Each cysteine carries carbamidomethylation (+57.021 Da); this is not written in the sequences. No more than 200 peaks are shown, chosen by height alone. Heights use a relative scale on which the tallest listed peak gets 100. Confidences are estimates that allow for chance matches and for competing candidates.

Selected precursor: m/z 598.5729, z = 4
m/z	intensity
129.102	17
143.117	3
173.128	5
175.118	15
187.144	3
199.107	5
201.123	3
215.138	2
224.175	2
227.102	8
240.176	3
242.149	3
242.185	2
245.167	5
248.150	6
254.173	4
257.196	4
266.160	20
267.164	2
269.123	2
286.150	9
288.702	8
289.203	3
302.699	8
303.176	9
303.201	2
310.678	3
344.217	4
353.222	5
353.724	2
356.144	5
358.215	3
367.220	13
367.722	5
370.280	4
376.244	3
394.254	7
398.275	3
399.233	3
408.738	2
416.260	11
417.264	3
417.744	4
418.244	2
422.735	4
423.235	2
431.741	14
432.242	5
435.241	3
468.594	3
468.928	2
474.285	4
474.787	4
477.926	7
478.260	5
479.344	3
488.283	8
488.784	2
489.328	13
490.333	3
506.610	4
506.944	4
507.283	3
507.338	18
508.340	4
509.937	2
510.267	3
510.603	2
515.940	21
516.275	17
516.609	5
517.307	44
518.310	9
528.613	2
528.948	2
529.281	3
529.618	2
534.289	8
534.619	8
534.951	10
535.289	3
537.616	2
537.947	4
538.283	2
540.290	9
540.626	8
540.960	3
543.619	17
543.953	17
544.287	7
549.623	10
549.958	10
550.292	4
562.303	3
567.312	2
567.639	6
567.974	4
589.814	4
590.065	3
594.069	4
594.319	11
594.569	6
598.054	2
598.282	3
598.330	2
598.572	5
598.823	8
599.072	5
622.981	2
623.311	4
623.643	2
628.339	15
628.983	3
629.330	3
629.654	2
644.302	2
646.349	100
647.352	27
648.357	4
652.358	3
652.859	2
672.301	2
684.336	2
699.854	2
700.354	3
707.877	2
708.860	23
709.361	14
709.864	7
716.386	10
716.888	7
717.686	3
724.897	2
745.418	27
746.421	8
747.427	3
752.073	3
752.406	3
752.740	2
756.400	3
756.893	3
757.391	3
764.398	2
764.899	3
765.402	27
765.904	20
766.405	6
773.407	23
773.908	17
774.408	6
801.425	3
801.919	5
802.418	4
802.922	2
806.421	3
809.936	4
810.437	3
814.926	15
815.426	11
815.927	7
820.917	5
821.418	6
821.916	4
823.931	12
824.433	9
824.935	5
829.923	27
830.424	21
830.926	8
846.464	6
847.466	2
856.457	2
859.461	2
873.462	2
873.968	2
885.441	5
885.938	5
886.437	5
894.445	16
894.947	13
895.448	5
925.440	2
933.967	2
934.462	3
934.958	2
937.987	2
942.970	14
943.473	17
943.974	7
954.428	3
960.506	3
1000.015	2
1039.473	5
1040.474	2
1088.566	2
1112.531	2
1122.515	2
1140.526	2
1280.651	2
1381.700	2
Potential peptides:
1. HKKLPEELGRDQNTVETLQR | almost certain
Modified residues: none
Calculated mass: 2390.2666 Da
Mass error: -1.7 ppm
Explained intensity: 77%
Bonds covered: 17 of 19
Protein's organism: Homo sapiens
Order not fixed by the main ion series: G9-D11
Fragment ions:
173.13  TV-CO internal
175.12  y1
187.14  TL-CO internal
199.11  PE-CO internal
201.12  TV internal
215.14  TL internal
227.10  PE internal
242.15  LQ internal
242.19  KL internal
245.17  b4-H2O^2
248.15  b2-H2O
254.17  b4^2
257.20  KK internal
266.16  b2
267.16  b2 isotope
286.15  y2-NH3
302.70  b5^2
303.18  y2
303.20  b5^2 isotope
356.14  PEE internal
358.22  b6-H2O^2
367.22  b6^2
367.72  b6^2 isotope
370.28  KKL internal
376.24  b3-H2O
394.25  b3
399.23  y3-NH3
416.26  y3
417.26  y3 isotope
422.74  b7-H2O^2
423.24  b7-H2O^2 isotope
431.74  b7^2
432.24  b7^2 isotope
435.24  b11^3
477.93  b12^3
478.26  b12^3 isotope
479.34  a4
488.28  b8^2
488.78  b8^2 isotope
489.33  b4-H2O
490.33  b4-H2O isotope
507.34  b4
508.34  b4 isotope
515.94  b13^3
516.28  b13^3 isotope
516.61  b13^3 2nd isotope
517.31  y4
518.31  y4 isotope
549.62  b14^3
549.96  b14^3 isotope
550.29  b14^3 2nd isotope
594.07  p-H2O^4
594.32  p-NH3^4
594.57  p-NH3^4 isotope
598.57  p^4
598.82  p^4 isotope
599.07  p^4 2nd isotope
628.34  y5-H2O
628.98  y16^3
646.35  y5
647.35  y5 isotope
648.36  y5 2nd isotope
652.36  b11^2
652.86  b11^2 isotope
699.85  y12-H2O^2
700.35  y12-NH3^2
707.88  b12-NH3^2
708.86  y12^2
709.36  y12^2 isotope
709.86  y12^2 2nd isotope
716.39  b12^2
716.89  b12^2 isotope
745.42  y6
746.42  y6 isotope
747.43  y6 2nd isotope
752.07  y19^3
752.41  y19^3 isotope
752.74  y19^3 2nd isotope
756.40  y13-H2O^2
756.89  y13-NH3^2
757.39  y13-NH3^2 isotope
764.40  b13-H2O^2
764.90  b13-NH3^2
765.40  y13^2
765.90  y13^2 isotope
766.41  y13^2 2nd isotope
773.41  b13^2
773.91  b13^2 isotope
774.41  b13^2 2nd isotope
814.93  b14-H2O^2
815.43  b14-H2O^2 isotope
815.93  b14-H2O^2 2nd isotope
820.92  y14-H2O^2
821.42  y14-NH3^2
821.92  y14-NH3^2 isotope
823.93  b14^2
824.43  b14^2 isotope
824.94  b14^2 2nd isotope
829.92  y14^2
830.42  y14^2 isotope
830.93  y14^2 2nd isotope
846.46  y7
847.47  y7 isotope
873.46  b15^2
873.97  b15^2 isotope
885.44  y15-H2O^2
885.94  y15-H2O^2 isotope
886.44  y15-H2O^2 2nd isotope
894.45  y15^2
894.95  y15^2 isotope
895.45  y15^2 2nd isotope
933.97  y16-H2O^2
934.46  y16-NH3^2
934.96  y16-NH3^2 isotope
937.99  b16^2
942.97  y16^2
943.47  y16^2 isotope
943.97  y16^2 2nd isotope
960.51  y8
1088.57  y9

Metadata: The sample originates from Homo sapiens. The sample: clinical group: histologically normal; time: fetal; material: heart; extract: basic reversed-phase peptide fractionation; method: basic reversed-phase fractionation, LTQ Orbitrap Elite; fraction: 29. Proteolysis was carried out with trypsin. Precursor fragmentation: HCD.